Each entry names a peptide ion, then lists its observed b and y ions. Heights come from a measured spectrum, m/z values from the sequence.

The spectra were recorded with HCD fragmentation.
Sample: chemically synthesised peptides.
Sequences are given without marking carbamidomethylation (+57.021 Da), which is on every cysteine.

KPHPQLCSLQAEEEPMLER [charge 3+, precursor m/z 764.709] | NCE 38
    175.119 ... 476 <y1>
    209.126 ... 185 <y3^2>
    226.155 ... 481 <b2>
    304.162 ... 100 <y2>
    323.173 ... 145 <y5^2>
    351.208 ... 36 <b6^2>
    363.214 ... 165 <b3>
    417.246 ... 56 <y3>
    474.740 ... 105 <b8^2>
    531.282 ... 41 <b9^2>
    548.286 ... 49 <y4>
    595.311 ... 36 <b10^2>
    630.830 ... 38 <b11^2>
    645.339 ... 999 <y5>
    701.409 ... 44 <b6>
    774.381 ... 258 <y6>
    861.440 ... 53 <b7>
    903.424 ... 460 <y7>
    948.472 ... 173 <b8>
    1032.467 ... 330 <y8>
    1061.556 ... 151 <b9>
    1103.504 ... 470 <y9>
    1231.562 ... 138 <y10>

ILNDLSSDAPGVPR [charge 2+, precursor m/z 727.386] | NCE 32
    175.119 ... 37 <y1>
    227.175 ... 332 <b2>
    272.172 ... 382 <y2>
    341.218 ... 66 <b3>
    371.240 ... 15 <y3>
    428.262 ... 81 <y4>
    456.245 ... 297 <b4>
    525.314 ... 469 <y5>
    569.329 ... 27 <b5>
    596.352 ... 529 <y6>
    656.361 ... 14 <b6>
    670.844 ... 7 <y13^2>
    711.378 ... 158 <y7>
    798.410 ... 349 <y8>
    858.420 ... 10 <b8>
    885.442 ... 999 <y9>
    929.457 ... 8 <b9>
    998.527 ... 281 <y10>
    1113.553 ... 191 <y11>
    1227.596 ... 445 <y12>
    1340.680 ... 37 <y13>

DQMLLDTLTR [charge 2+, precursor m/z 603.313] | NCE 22
    175.119 ... 45 <y1>
    244.093 ... 965 <b2>
    276.167 ... 92 <y2>
    375.133 ... 674 <b3>
    389.251 ... 52 <y3>
    481.771 ... 51 <y8^2>
    488.217 ... 403 <b4>
    601.301 ... 170 <b5>
    605.325 ... 564 <y5>
    718.409 ... 999 <y6>
    817.376 ... 41 <b7>
    831.493 ... 619 <y7>
    930.460 ... 31 <b8>
    962.534 ... 782 <y8>

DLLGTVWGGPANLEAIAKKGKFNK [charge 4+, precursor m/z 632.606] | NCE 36
    131.081 ... 20 <y2^2>
    147.113 ... 136 <y1>
    229.118 ... 845 <b2>
    261.156 ... 118 <y2>
    342.202 ... 142 <b3>
    399.224 ... 60 <b4>
    408.224 ... 126 <y3>
    449.610 ... 13 <y12^3>
    460.787 ... 44 <y8^2>
    500.271 ... 60 <b5>
    517.329 ... 55 <y9^2>
    536.319 ... 35 <y4>
    543.654 ... 341 <y15^3>
    552.848 ... 125 <y10^2>
    562.661 ... 103 <y16^3>
    581.669 ... 22 <y17^3>
    593.341 ... 166 <y5>
    599.340 ... 44 <b6>
    617.369 ... 196 <y11^2>
    643.695 ... 78 <y18^3>
    673.911 ... 166 <y12^2>
    721.436 ... 130 <y6>
    729.408 ... 15 <y21^3>
    730.933 ... 273 <y13^2>
    766.451 ... 240 <y14^2>
    814.978 ... 399 <y15^2>
    842.441 ... 19 <b8>
    843.489 ... 367 <y16^2>
    849.531 ... 92 <y7>
    871.999 ... 999 <y17^2>
    899.462 ... 33 <b9>
    920.568 ... 145 <y8>
    965.039 ... 442 <y18^2>
    1014.573 ... 40 <y19^2>
    1033.652 ... 69 <y9>
    1104.689 ... 83 <y10>
    1233.731 ... 83 <y11>
    1346.815 ... 29 <y12>

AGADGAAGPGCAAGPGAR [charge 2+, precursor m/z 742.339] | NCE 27
    129.066 ... 41 <b2>
    200.103 ... 50 <b3>
    315.130 ... 144 <b4>
    372.151 ... 104 <b5>
    400.230 ... 84 <y4>
    443.188 ... 271 <b6>
    457.252 ... 69 <y5>
    485.730 ... 73 <y11^2>
    514.226 ... 219 <b7>
    521.248 ... 72 <y12^2>
    571.247 ... 127 <b8>
    585.278 ... 84 <y14^2>
    599.326 ... 84 <y7>
    759.357 ... 65 <y8>
    913.431 ... 644 <y10>
    956.389 ... 52 <b12>
    970.452 ... 999 <y11>
    1027.426 ... 59 <b13>
    1041.489 ... 566 <y12>
    1112.527 ... 58 <y13>
    1169.548 ... 69 <y14>

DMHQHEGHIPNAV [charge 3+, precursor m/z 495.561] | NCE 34
    118.086 ... 372 <y1>
    189.123 ... 152 <y2>
    247.075 ... 13 <b2>
    303.166 ... 11 <y3>
    325.129 ... 26 <b5^2>
    384.134 ... 117 <b3>
    389.650 ... 18 <b6^2>
    400.219 ... 55 <y4>
    486.691 ... 999 <b8^2>
    487.246 ... 18 <y9^2>
    512.192 ... 75 <b4>
    513.303 ... 7 <y5>
    543.233 ... 376 <b9^2>
    591.759 ... 36 <b10^2>
    648.781 ... 237 <b11^2>
    684.299 ... 61 <b12^2>
    778.294 ... 47 <b6>
    835.315 ... 67 <b7>
    972.374 ... 214 <b8>
    1085.458 ... 125 <b9>

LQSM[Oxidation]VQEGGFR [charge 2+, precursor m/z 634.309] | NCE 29
    175.119 ... 109 <y1>
    242.150 ... 613 <b2>
    283.140 ... 24 <y5^2>
    322.187 ... 23 <y2>
    329.182 ... 94 <b3>
    379.209 ... 51 <y3>
    436.230 ... 245 <y4>
    476.217 ... 70 <b4>
    513.737 ... 116 <y9^2>
    565.273 ... 267 <y5>
    575.286 ... 81 <b5>
    577.767 ... 91 <y10^2>
    693.331 ... 387 <y6>
    703.344 ... 56 <b6>
    792.400 ... 257 <y7>
    939.435 ... 171 <y8>
    1026.467 ... 999 <y9>

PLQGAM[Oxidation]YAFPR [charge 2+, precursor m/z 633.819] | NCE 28
    175.119 ... 128 <y1>
    211.144 ... 852 <b2>
    272.172 ... 565 <y2>
    339.203 ... 817 <b3>
    396.224 ... 91 <b4>
    419.240 ... 393 <y3>
    467.261 ... 109 <b5>
    490.277 ... 222 <y4>
    528.750 ... 659 <y9^2>
    585.292 ... 297 <y10^2>
    614.297 ... 55 <b6>
    653.341 ... 270 <y5>
    800.376 ... 269 <y6>
    848.397 ... 101 <b8>
    871.413 ... 166 <y7>
    928.435 ... 999 <y8>
    995.466 ... 98 <b9>
    1056.493 ... 801 <y9>
    1169.577 ... 153 <y10>

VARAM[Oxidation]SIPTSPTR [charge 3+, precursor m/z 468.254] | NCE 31
    171.113 ... 45 <b2>
    175.119 ... 21 <y1>
    187.113 ... 8 <y3^2>
    273.147 ... 48 <b5^2>
    316.663 ... 64 <b6^2>
    327.214 ... 43 <b3>
    329.680 ... 217 <y6^2>
    373.219 ... 52 <y3>
    398.251 ... 6 <b4>
    460.251 ... 126 <y4>
    545.286 ... 92 <b5>
    561.299 ... 147 <y5>
    632.318 ... 325 <b6>
    652.343 ... 11 <y12^2>
    658.352 ... 999 <y6>
    745.403 ... 133 <b7>